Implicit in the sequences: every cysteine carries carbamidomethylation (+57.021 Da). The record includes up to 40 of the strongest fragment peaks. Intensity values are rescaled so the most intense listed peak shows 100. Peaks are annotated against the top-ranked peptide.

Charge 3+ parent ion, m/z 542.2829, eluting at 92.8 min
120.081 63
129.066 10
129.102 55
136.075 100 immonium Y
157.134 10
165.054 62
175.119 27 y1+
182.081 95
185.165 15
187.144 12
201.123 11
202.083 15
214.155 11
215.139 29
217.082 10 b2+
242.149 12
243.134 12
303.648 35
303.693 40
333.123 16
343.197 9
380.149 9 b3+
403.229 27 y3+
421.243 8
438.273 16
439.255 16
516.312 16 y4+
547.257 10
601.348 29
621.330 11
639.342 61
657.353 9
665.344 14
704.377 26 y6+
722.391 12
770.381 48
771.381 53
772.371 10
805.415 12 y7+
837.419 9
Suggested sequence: SEYVIEVTGMIVER
ID confidence: very likely, 90%
Molecular formula: C71H117N17O24S
Calculated monoisotopic mass: 1623.8178 Da
Precursor error: +5.6 ppm
Share of listed intensity explained: 22%
Bonds covered: 7 of 13
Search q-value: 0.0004
From protein: Aspartate--tRNA ligase 2 (aspS2, Q8DRV9)
Position in protein: 68-81
Neutral mass: 1623.827 Da
Residues whose order the peaks leave open: S1-E2, V4-V7, G9-M10, V12-E13

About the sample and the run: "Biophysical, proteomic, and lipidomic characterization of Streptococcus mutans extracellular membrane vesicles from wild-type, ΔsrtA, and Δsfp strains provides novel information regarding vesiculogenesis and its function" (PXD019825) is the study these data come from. Sample source (organism): Streptococcus mutans serotype C. Sample details: material: cytoplasmic membrane; medium: Terleckyj defined medium; genotype: wild type. The proteins underwent trypsin digestion. Instrument: Q Exactive HF.